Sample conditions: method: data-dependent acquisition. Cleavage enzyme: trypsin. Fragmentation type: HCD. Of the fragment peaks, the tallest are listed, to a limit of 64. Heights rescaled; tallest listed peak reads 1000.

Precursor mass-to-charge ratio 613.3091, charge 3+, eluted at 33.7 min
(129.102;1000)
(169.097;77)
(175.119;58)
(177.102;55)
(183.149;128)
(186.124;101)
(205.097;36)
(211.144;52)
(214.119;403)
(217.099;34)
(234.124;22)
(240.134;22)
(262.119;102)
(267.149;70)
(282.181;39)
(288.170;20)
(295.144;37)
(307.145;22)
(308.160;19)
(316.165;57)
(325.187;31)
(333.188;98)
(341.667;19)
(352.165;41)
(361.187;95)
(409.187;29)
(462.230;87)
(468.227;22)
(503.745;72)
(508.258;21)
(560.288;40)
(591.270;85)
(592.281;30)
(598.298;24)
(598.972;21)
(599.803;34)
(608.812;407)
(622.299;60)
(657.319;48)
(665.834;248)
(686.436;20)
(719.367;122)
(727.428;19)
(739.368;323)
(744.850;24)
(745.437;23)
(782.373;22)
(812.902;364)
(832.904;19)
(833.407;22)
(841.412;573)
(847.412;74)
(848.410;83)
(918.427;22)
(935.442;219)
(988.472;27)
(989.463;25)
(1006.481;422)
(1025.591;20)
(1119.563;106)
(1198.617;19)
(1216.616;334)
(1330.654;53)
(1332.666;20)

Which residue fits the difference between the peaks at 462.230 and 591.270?
The step is 129.040; glutamate (E) has residue mass 129.043 and matches it.

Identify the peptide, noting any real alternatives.
[Carbamidomethyl]-VGFFNPIASEKEEGTR, 85%

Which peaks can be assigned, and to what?
175.119 y1
333.188 y3
462.230 y4
591.270 y5
719.367 y6
848.410 y7
935.442 y8
468.227 y8++
1006.481 y9
503.745 y9++
560.288 y10++
1216.616 y11
608.812 y11++
1330.654 y12
665.834 y12++
739.368 y13++
812.902 y14++
841.412 y15++
214.119 b2
361.187 b3
508.258 b4
622.299 b5
316.165 y3-NH3
988.472 y9-H2O
1198.617 y11-H2O
599.803 y11-H2O++
657.319 y12-NH3++
832.904 y15-NH3++
744.850 b13-NH3++
129.102 a1
186.124 a2
177.102 GF-CO internal
183.149 PI-CO internal
205.097 GF internal
211.144 PI internal
234.124 FN-CO internal
262.119 FN internal
267.149 FF-CO internal
282.181 PIA internal
295.144 FF internal
325.187 NPI internal
352.165 GFF internal
409.187 FFN internal
833.407 y15-NH3++ M+1

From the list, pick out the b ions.
b2, b3, b4 and b5.

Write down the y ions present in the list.
y1, y3, y4, y5, y6, y7, y8, y9, y10, y11, y12, y13, y14 and y15.

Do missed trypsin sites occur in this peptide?
1 left uncut: after K11.